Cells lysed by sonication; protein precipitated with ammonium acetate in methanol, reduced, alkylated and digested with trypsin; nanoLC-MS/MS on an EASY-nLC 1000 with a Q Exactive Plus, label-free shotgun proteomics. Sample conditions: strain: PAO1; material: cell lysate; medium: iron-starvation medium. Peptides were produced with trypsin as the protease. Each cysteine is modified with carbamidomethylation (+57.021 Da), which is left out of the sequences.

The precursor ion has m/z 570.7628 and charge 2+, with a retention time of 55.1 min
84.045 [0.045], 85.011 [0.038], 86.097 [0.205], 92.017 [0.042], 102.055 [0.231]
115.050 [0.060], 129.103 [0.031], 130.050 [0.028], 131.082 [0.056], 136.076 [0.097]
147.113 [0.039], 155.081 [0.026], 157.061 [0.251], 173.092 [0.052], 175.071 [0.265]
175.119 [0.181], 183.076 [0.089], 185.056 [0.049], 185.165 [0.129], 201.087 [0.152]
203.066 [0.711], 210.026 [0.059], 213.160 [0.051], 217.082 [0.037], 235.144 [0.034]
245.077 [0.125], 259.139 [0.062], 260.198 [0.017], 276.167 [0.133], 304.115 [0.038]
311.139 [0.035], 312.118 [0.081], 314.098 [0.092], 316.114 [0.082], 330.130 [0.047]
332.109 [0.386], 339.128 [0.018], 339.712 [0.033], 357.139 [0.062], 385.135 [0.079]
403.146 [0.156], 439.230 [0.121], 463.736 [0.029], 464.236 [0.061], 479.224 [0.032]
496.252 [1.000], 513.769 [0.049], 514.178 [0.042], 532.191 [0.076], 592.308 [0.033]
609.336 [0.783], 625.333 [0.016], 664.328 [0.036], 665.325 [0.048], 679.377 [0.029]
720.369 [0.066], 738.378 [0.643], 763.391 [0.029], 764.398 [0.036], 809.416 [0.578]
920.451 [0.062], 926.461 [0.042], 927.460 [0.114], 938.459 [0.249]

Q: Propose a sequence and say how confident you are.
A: SDEAELGYTR (99%)

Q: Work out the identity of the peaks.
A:
175.119,y1
276.167,y2
439.230,y3
496.252,y4
609.336,y5
738.378,y6
809.416,y7
938.459,y8
203.066,b2
332.109,b3
403.146,b4
532.191,b5
259.139,y2-17
479.224,y4-17
592.308,y5-17
720.369,y6-18
920.451,y8-18
185.056,b2-18
314.098,b3-18
385.135,b4-18
514.178,b5-18
175.071,a2
304.115,a3
173.092,int EA-28
183.076,int EA-18
201.087,int EA
217.082,int DE-28
245.077,int DE
312.118,int EAE-18
316.114,int DEA
330.130,int EAE
84.045,imm E-18
86.097,imm L/I
102.055,imm E
136.076,imm Y